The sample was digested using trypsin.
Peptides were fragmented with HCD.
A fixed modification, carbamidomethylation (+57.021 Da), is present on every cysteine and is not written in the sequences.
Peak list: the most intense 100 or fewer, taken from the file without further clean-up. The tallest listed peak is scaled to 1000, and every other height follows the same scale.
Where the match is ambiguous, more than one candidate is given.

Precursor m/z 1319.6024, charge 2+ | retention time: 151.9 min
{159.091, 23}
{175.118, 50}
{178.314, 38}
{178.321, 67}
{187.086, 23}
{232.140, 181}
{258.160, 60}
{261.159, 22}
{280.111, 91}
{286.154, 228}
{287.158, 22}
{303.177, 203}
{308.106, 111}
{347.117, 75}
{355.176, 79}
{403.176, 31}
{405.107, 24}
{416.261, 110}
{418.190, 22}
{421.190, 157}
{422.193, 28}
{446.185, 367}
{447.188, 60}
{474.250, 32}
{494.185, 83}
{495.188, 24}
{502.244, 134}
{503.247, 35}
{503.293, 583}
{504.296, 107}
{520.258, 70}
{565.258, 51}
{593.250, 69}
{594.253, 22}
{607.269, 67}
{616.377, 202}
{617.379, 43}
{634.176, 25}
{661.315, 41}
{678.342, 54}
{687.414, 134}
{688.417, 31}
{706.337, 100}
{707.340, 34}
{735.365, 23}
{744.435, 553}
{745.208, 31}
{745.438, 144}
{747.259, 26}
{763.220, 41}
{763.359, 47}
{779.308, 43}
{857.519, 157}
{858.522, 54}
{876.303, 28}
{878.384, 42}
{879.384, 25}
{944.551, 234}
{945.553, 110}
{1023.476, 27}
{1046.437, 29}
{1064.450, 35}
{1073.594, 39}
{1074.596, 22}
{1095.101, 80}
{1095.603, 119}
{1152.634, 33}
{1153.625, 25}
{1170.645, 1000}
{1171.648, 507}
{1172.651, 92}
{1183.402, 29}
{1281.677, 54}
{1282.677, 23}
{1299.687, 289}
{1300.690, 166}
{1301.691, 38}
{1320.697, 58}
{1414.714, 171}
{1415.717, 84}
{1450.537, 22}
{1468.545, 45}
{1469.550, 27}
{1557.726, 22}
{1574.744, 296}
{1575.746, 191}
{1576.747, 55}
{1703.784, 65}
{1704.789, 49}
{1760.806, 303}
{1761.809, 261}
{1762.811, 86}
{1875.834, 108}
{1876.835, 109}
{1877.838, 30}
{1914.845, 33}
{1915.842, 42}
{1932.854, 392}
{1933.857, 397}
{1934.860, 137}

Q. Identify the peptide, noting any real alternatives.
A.
  VWCFLGDGECDEPESLGAISLAGR, probability 99%

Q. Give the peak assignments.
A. 1170.645 y12, 503.293 y5, 744.435 y8, 1171.648 y12 iso1, 1933.857 y19 iso1, 1932.854 y19, 446.185 b3, 1760.806 y17, 1574.744 y15, 1299.687 y13, 1761.809 y17 iso1, 944.551 y10, 286.154 b2, 303.177 y3, 616.377 y6, 1575.746 y15 iso1, 232.140 y2, 1414.714 y14, 1300.690 y13 iso1, 421.190 internal CFL, 857.519 y9, 745.438 y8 iso1, 1934.860 y19 iso2, 687.414 y7, 308.106 internal CF, 945.553 y10 iso1, 416.261 y4, 1876.835 y18 iso1, 1875.834 y18, 504.296 y5 iso1, 706.337 b5, 1172.651 y12 iso2, 280.111 internal CF-CO, 1762.811 y17 iso2, 1415.717 y14 iso1, 494.185 internal WCF, 347.117 internal WC, 593.250 b4, 607.269 internal WCFL, 1703.784 y16, 258.160 a2, 447.188 b3 iso1, 1576.747 y15 iso2, 858.522 y9 iso1, 1281.677 y13-H2O, 678.342 a5, 565.258 a4, 175.118 y1, 1704.789 y16 iso1, 763.359 b6, 1468.545 b12, 617.379 y6 iso1, 1915.842 y19-H2O iso1, 878.384 b7, 1073.594 y11, 1301.691 y13 iso2, 1064.450 b9, 707.340 b5 iso1, 1914.845 y19-H2O, 1152.634 y12-H2O, 688.417 y7 iso1, 1877.838 y18 iso2, 1046.437 b9-H2O, 422.193 internal CFL iso1, 1469.550 b12 iso1, 1023.476 y20 2+, 879.384 b7 iso1, 405.107 internal ECD, 495.188 internal WCF iso1, 1282.677 y13-H2O iso1, 159.091 imm. W, 735.365 a6, 1557.726 y15-NH3, 1450.537 b12-H2O, 1074.596 y11 iso1, 418.190 a3, 287.158 b2 iso1, 594.253 b4 iso1, 261.159 internal FL